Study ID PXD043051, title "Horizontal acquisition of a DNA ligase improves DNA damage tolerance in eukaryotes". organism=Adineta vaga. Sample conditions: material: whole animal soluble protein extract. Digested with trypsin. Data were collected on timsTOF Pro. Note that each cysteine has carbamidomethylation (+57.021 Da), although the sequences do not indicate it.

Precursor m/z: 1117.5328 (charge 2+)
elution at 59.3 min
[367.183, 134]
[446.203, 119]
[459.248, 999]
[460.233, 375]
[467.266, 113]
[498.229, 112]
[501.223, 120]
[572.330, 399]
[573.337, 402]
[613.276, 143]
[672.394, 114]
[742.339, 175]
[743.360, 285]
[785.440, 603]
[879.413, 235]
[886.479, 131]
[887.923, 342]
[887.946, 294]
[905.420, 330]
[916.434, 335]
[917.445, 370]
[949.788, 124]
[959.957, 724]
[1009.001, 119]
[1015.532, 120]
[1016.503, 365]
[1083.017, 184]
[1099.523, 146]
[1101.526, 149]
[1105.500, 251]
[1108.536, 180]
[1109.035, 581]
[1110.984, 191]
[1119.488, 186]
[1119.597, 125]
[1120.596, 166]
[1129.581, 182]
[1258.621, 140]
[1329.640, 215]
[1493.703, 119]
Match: AMLSGPGQYAENETNVIHFR (near certain, 99%)
Modifications: none
Theoretical neutral mass: 2233.0586 Da
Matched intensity: 60%
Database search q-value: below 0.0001
Assigned peaks:
459.248	y3+
572.330	y4+
785.440	y6+
886.479	y7+
1015.532	y8+
1129.581	y9+
1258.621	y10+
1329.640	y11+
887.923	y15++
916.434	y16++
959.957	y17++
1016.503	y18++
905.420	b9+
1105.500	b11+
879.413	y15-NH3++
1108.536	precursor-H2O++
1109.035	precursor-NH3++
446.203	int PGQY